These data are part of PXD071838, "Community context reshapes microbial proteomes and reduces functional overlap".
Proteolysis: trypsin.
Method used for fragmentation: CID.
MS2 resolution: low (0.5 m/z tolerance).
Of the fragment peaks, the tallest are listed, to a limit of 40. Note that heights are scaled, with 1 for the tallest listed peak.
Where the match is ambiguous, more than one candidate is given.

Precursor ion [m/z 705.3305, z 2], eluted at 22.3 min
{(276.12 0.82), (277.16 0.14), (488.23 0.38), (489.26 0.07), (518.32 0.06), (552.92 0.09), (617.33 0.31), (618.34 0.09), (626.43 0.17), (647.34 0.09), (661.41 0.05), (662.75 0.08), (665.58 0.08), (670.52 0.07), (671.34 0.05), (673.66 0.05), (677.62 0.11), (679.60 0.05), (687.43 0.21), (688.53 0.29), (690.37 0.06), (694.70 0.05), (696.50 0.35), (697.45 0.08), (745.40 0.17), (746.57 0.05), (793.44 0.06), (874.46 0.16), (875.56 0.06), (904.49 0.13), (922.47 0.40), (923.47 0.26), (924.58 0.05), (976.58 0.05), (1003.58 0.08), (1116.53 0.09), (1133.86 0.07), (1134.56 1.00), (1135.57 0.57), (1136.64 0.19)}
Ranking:
1. ASFTEEKEPDTR 0.99
Formula: C59H92N16O24; Monoisotopic mass: 1408.6470 Da; Precursor mass error: -0.4 ppm; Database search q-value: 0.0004; Protein's organism: Butyrivibrio fibrisolvens; Observed mass: 1408.646 Da
Fragment annotation:
- 1134.56: b10
- 276.12: y2
- 1135.57: b10 isotope
- 922.47: b8
- 488.23: y4
- 696.50: precursor-H2O 2+
- 617.33: y5
- 923.47: b8 isotope
- 626.43: y10 2+
- 745.40: y6
- 874.46: y7
- 904.49: b8-H2O
- 618.34: y5 isotope
- 552.92: y9 2+
- 647.34: b6-H2O
- 1116.53: b10-H2O
- 1003.58: y8
- 489.26: y4 isotope
- 875.56: y7 isotope
- 793.44: b7
- 518.32: b5-H2O
- 746.57: y6 isotope